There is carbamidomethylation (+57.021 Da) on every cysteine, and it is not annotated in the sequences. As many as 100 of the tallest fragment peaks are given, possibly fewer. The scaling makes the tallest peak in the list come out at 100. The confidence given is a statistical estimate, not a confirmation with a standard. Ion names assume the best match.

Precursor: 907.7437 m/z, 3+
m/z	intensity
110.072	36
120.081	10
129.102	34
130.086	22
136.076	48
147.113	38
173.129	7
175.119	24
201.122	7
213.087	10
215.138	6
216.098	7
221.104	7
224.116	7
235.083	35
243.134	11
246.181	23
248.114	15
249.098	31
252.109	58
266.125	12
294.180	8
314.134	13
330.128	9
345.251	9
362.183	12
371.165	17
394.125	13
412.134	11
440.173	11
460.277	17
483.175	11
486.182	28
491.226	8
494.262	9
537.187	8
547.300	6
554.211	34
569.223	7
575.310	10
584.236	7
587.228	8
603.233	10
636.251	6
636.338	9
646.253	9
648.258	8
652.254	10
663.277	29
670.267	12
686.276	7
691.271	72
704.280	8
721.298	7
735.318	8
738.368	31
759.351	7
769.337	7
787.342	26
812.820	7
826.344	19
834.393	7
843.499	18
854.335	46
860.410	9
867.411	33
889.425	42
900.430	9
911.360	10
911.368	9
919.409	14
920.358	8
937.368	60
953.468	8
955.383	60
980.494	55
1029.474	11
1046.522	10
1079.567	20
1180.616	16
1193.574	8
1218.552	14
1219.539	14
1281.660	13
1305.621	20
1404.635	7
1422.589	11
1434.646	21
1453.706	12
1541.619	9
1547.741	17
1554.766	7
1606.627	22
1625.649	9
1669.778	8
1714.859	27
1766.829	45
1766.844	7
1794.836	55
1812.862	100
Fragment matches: 147.113 y1 +K, 246.181 y2 +V, 345.251 y3 +V, 173.129 y3^2+, 460.277 y4 +D, 575.310 y5 +D, 738.368 y6 +Y, 867.411 y7 +E, 980.494 y8 +L, 1079.567 y9 +V, 1180.616 y10 +T, 1281.660 y11 +T, 1453.706 y13 +GD, 1554.766 y14 +T, 1669.778 y15 +N[Deamidated], 1766.829 y16 +P, 252.109 b2 +NH, 412.134 b3 +C, 483.175 b4 +A, 554.211 b5 +A, 691.271 b6 +H, 854.335 b7 +Y, 955.383 b8 +T, 584.236 b10^2+ +PN[Deamidated], 663.277 b12^2+ +TG, 1541.619 b14 +DT, 129.102 y1-18, 130.086 y1-17, 235.083 b2-17, 394.125 b3-18, 537.187 b5-17, 937.368 b8-18, 1625.649 b15-17, 812.820 b15-18^2+, 224.116 a2, 826.344 a7, 201.122 internal TV, 213.087 internal PN[Deamidated], 215.138 internal LE-28, 243.134 internal LE, 314.134 internal TPN[Deamidated], 330.128 internal DDV, 440.173 internal HCAA, 486.182 internal PN[Deamidated]TGD, 587.228 internal PN[Deamidated]TGDT, 110.072 imm. H, 136.076 imm. Y
Best hit: NHCAAHYTPN[Deamidated]TGDTTVLEYDDVVK 0.98
Modified residues: deamidation on N10
Molecular formula: C116H173N31O43S
Monoisotopic mass: 2720.2024 Da
Precursor error: +2.5 ppm
Share of listed intensity explained: 58%
Bond coverage: 22 of 23
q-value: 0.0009
Stretches of unproven order: N1-H2

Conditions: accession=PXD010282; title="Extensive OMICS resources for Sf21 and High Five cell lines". The study's record names Spodoptera frugiperda and Trichoplusia ni. The sample: strain: Sf21; material: cells; extract: tryptic peptides, high pH reversed-phase prefractionated; method: MaxQuant Andromeda peak list, HCD FTMS. Enzymatic digestion was performed using trypsin. The peak lists were processed by MaxQuant, which moves fragments of known charge to their 1+ m/z.